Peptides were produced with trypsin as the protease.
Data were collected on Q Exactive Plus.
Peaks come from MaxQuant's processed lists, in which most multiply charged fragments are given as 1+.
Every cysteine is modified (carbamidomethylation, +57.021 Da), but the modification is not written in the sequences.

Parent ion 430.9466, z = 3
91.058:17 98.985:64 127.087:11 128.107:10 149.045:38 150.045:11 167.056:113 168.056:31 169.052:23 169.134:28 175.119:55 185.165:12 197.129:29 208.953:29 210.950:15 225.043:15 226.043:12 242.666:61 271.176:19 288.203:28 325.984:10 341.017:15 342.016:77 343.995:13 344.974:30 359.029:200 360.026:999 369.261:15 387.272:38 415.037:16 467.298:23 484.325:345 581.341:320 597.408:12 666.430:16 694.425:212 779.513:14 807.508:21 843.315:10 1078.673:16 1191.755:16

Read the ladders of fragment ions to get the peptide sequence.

Taking the precursor at m/z 430.9466 with its charge of 3+, we get a neutral mass of 1289.818 Da.

Here is the y series, read from the C-terminus and starting from water plus a proton (19.018):
y1 175.119: +156.101 = R
y2 288.203: +113.084 = L/I
y3 387.272: +99.069 = V
y4 484.325: +97.053 = P
y5 597.408: +113.083 = L/I
y? 1078.673: +481.265 = an unresolved gap
y? 1191.755: +113.082 = L/I
MH+ - last y ion: 99.07 = V

b ladder, starting at 1.007 for a proton, read from the N-terminus:
b? 369.261: +368.254 = an unresolved gap
b? 581.341: +212.080 = perhaps D + P (order unknown)
b? 694.425: +113.084 = L/I
b? 807.508: +113.083 = L/I

b 369.261 plus y 1078.673 differs from the neutral mass plus two protons by 156.10 = R

Sequence with mass gaps: VLR[212.080]LLPVLR. Mass does not tell L from I, so L stands for either.

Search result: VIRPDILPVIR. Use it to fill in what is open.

212.080 Da is PD, whose residues add up to 212.080.
Total: 1289.818 Da calculated, 1289.818 Da from the precursor.

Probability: 99%
Peak assignments:
m/z 484.325: y4
m/z 581.341: b5
m/z 694.425: b6
m/z 242.666: y4++
m/z 175.119: y1
m/z 387.272: y3
m/z 288.203: y2
m/z 467.298: y4-NH3
m/z 807.508: b7
m/z 271.176: y2-NH3
m/z 1078.673: y9
m/z 1191.755: y10
m/z 666.430: a6
m/z 369.261: b3
m/z 779.513: a7
m/z 185.165: a2
m/z 597.408: y5